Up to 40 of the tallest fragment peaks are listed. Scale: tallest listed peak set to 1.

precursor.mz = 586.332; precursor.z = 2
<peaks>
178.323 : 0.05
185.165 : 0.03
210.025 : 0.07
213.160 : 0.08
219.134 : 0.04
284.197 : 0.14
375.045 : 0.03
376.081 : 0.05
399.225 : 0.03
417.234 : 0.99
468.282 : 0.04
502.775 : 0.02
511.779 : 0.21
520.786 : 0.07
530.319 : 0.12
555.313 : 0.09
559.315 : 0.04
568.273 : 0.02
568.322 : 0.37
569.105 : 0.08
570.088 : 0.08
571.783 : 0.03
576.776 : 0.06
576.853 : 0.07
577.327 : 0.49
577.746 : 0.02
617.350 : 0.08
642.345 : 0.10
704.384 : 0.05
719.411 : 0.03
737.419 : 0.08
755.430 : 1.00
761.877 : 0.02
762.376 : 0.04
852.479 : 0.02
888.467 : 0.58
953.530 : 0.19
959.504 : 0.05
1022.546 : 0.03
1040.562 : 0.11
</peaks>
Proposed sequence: VIAPSSSLPTSL
Reliability: very high
Mods: none | Molecular formula: C52H90N12O18 | Calculated monoisotopic mass: 1170.6496 Da | Intensity explained: 76% | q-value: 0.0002 | Protein: Desmoglein-1 (DSG1, Q02413) | Protein's organism: Homo sapiens | Precursor neutral mass: 1170.649 Da
Peak labels:
  185.17 a2
  213.16 b2
  219.13 y2
  284.20 b3
  399.23 y4-H2O
  417.23 y4
  468.28 b5
  530.32 y5
  555.31 b6
  577.33 precursor-H2O 2+
  617.35 y6
  642.35 b7
  704.38 y7
  737.42 b8-H2O
  755.43 b8
  852.48 b9
  888.47 y9
  953.53 b10
  959.50 y10
  1022.55 b11-H2O
  1040.56 b11

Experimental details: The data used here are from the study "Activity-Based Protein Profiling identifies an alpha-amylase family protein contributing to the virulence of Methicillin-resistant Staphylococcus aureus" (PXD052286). The sample originates from Staphylococcus aureus. The sample: strain: USA300 JE2; material: cells; medium: tryptic soy agar with 100 mM MgCl2; time: 24 h growth; extract: streptavidin enrichment of probe-labelled proteins. Proteins were cut into peptides with trypsin. Instrument used: LTQ Orbitrap. Fragmentation used: CID.